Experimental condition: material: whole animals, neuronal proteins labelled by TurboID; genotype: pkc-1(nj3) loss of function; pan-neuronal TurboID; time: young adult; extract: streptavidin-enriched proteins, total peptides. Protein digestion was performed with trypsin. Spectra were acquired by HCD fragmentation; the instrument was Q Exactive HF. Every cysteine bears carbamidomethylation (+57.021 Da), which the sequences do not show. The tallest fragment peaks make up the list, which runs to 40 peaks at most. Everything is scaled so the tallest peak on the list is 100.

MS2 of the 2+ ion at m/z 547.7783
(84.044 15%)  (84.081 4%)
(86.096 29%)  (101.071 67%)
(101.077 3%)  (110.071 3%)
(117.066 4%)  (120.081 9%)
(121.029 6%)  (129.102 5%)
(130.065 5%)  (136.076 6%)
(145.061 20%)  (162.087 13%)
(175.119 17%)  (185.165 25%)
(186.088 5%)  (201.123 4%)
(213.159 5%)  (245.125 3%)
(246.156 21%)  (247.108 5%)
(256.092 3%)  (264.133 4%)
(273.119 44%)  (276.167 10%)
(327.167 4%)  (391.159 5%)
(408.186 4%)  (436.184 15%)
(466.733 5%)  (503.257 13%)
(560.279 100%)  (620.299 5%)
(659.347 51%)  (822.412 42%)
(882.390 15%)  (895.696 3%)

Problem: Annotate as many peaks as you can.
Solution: 101.07 (imm(Q)), 86.10 (imm(L/I)), 185.17 (a2+), 175.12 (y1+), 882.39 (y7+), 84.04 (imm(Q-NH3)), 276.17 (y2+), 120.08 (imm(F)), 620.30 (y5+), 213.16 (b2+)

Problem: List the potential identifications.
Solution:
#1 LVFDTQDTR	high

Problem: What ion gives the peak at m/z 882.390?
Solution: What appears at m/z 882.390 is y7+, namely the last 7 residues (FDTQDTR), charge 1+.

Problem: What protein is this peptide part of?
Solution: Dynein heavy chain, cytoplasmic (dhc-1, Q19020), residues 1058 to 1066.

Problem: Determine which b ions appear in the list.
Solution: b2.

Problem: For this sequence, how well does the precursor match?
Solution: Calculated m/z 547.7775 implies an error of +1.5 ppm.